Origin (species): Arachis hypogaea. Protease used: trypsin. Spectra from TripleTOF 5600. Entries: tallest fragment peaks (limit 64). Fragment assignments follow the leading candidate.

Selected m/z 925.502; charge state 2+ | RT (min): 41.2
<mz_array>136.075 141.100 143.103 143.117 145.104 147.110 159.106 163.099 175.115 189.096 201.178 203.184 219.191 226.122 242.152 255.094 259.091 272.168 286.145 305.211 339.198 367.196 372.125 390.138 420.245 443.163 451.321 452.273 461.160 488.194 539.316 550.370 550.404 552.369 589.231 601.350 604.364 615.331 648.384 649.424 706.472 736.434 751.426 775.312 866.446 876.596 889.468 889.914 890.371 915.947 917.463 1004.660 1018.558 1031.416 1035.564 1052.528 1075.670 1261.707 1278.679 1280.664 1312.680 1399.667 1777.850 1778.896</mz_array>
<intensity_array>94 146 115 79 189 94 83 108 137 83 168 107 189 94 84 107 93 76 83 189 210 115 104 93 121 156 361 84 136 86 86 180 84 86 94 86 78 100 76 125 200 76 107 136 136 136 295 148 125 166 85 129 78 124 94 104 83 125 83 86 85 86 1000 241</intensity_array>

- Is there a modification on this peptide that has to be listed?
  Yes. Mods: acetylation on the N-terminus and an iTRAQ 8-plex tag on K14.

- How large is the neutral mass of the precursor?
  1848.989 Da, where the mass equals 2 times (m/z − 1.00728).

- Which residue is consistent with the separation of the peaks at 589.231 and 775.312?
  Observed difference: 186.081. Matching residue: tryptophan (W). Residue mass: 186.079.

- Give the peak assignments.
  [(451.321, "y(1) +K(itraq8)"), (706.472, "y(4) +GVV"), (876.596, "y(6) +GI"), (1004.660, "y(7) +Q"), (1075.670, "y(8) +A"), (390.138, "b(3) +(ac)-MDT"), (589.231, "b(5) +AQ"), (775.312, "b(6) +W"), (1031.416, "b(9) +AQG"), (1399.667, "b(13)"), (372.125, "b(3)-18"), (443.163, "b(4)-18")]

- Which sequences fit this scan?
  (ac)-MDTAQWAQGIGVVK(itraq8)
Assignment confidence: 0.99
Runners-up: none

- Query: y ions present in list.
  y1, y4, y6, y7 and y8.